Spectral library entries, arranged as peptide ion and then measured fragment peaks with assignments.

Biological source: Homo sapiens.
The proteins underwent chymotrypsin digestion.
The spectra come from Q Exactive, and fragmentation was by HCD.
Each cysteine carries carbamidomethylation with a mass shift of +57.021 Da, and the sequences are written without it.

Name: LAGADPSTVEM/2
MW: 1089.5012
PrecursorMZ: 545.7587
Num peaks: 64
120.081 278
129.102 797
132.102 220
133.032 210
136.076 204
143.118 156
145.097 110
150.058 860 y1
157.134 145 a2
159.091 112
167.081 197
169.133 331
171.113 223
173.092 340
173.128 625
185.128 223 b2
197.128 176
201.123 264
205.099 102
213.087 195
214.155 119 a3
215.085 103
229.118 133
230.113 86
235.107 81
241.155 87
242.150 407 b3
243.080 108
244.129 197
245.186 128
249.123 186
250.119 83
261.090 948 y2-H2O
268.128 129 int. PST-H2O
279.104 108 y2
283.140 278
286.138 86 int. PST
301.151 999
312.190 89
313.122 418
313.184 96 b4
315.130 114 int. AGAD
325.185 101
339.165 128
367.196 96
368.232 107
369.210 106
373.244 118
385.208 87 int. PSTV
386.240 746
396.223 326
414.235 511
428.214 222 b5
468.252 124
495.556 91
514.250 98 int. PSTVE
531.293 749
642.839 318
677.323 98
695.336 272 b8-H2O
704.363 119
713.347 218 b8
792.484 97
812.415 117 b9
Chance of being right: 99%

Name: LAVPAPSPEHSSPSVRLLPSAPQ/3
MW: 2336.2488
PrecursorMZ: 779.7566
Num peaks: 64
120.081 61
129.103 85
136.076 31
141.102 60 int. PA-CO
147.076 150 y1
157.134 122 a2
166.086 32
169.097 92 int. PA
185.093 41 int. PS
185.128 594 b2
201.123 26
226.119 51 y2-H2O
227.103 61 y2-NH3
239.175 89
244.129 999 y2
284.196 115 b3
286.140 40
292.130 39
293.113 29
315.165 57 y3
353.182 40 int. PAPS
470.263 31
485.268 28
499.251 132 y5
598.321 32
620.313 27
694.372 42
716.340 38
729.890 28 y14-NH3(2+)
786.411 33
812.927 41
821.934 90
851.454 62 y16(2+)
861.952 33
870.462 79
877.933 29
890.398 27
891.980 123
896.969 94
905.976 495
919.997 54
927.473 39
934.986 35 y18-NH3(2+)
941.512 44
943.492 264 y18(2+)
946.506 26
955.515 72
956.013 111
979.012 49 y19(2+)
979.511 70 y19(2+) iso1
1018.537 50 y20-H2O(2+)
1027.537 742 y20(2+)
1033.574 74
1038.566 32 b21-H2O(2+)
1047.575 132 b21(2+)
1077.580 42
1124.561 30
1164.668 86 y11
1251.704 40 y12
1338.728 55 y13
1387.749 43
1458.759 39 y14-NH3
1555.828 42
1642.860 27
Chance of being right: 99%

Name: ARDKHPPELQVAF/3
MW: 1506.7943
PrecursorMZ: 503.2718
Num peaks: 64
120.081 616 F immonium
129.102 229
132.102 145
133.061 51
136.076 80
143.118 41 int. VA-CO
150.058 23
156.077 40
165.054 25
166.086 742 y1
171.113 43 int. VA
173.128 36
182.081 53
188.072 29
191.118 30
195.112 32 int. PP
199.180 28
227.102 28 int. PE
237.123 198 y2
242.148 31 int. LQ
244.093 28
245.186 51
246.126 29
259.092 59
324.156 50 int. PPE
340.188 24 int. PEL
343.172 107 b3
382.211 29
391.543 53
397.182 27
437.240 37 int. PPEL
438.718 29
454.265 27
466.241 74 b8(2+)
471.268 37 b4
493.777 33
508.787 36
521.758 80
522.783 185 b9(2+)
531.297 168
558.307 26
561.320 27
565.299 82 int. PPELQ
572.817 84
577.806 42 b10-H2O(2+)
578.300 85 b10-NH3(2+)
586.812 999 b10(2+)
589.024 29
590.317 57 b5-H2O
608.326 142 b5
613.837 45
614.340 49
622.346 237
627.837 53 b11-NH3(2+)
636.346 571 b11(2+)
657.867 62
662.369 26
663.356 33 b12-NH3(2+)
664.366 49 int. PPELQV
671.865 221 b12(2+)
679.367 23
818.407 23
835.431 25
929.514 26
Chance of being right: 99%